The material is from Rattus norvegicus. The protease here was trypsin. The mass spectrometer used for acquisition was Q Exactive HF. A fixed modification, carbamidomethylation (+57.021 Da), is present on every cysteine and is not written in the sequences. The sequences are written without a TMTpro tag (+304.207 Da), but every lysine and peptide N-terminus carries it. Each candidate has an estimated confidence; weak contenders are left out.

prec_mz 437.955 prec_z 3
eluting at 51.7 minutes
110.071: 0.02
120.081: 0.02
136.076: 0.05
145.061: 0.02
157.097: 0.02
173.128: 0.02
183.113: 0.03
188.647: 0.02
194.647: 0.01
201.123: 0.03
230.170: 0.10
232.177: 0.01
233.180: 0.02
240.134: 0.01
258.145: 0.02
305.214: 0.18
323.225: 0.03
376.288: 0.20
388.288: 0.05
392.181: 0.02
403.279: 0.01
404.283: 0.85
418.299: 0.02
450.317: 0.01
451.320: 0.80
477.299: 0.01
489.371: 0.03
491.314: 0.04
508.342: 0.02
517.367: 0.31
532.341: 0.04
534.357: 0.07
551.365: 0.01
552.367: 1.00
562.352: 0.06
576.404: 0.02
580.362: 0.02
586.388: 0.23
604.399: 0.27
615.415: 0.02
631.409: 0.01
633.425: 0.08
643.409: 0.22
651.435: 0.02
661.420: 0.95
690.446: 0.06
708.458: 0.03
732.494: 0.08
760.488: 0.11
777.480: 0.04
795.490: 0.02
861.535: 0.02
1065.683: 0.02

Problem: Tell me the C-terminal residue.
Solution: Residue: lysine (K).

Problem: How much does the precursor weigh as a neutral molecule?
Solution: Subtract 1.00728 from the m/z and multiply the result by 3: 1310.843 Da.

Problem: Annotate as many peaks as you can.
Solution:
451.320 y1
552.367 y2
651.435 y3
708.458 y4
795.490 y5
404.283 b1
517.367 b2
604.399 b3
661.420 b4
760.488 b5
861.535 b6
534.357 y2-H2O
633.425 y3-H2O
690.446 y4-H2O
777.480 y5-H2O
586.388 b3-H2O
643.409 b4-H2O
376.288 a1
489.371 a2
576.404 a3
732.494 a5
145.061 internal SG
157.097 internal GV
173.128 internal IS-CO
183.113 internal IS-H2O
201.123 internal IS
240.134 internal ISG-H2O
258.145 internal ISG
305.214 cleaved tag

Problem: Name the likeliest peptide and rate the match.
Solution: VISGVTK
Probability correct: 0.99

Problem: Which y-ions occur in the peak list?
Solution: y1, y2, y3, y4 and y5.

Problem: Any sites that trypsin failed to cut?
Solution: There are none.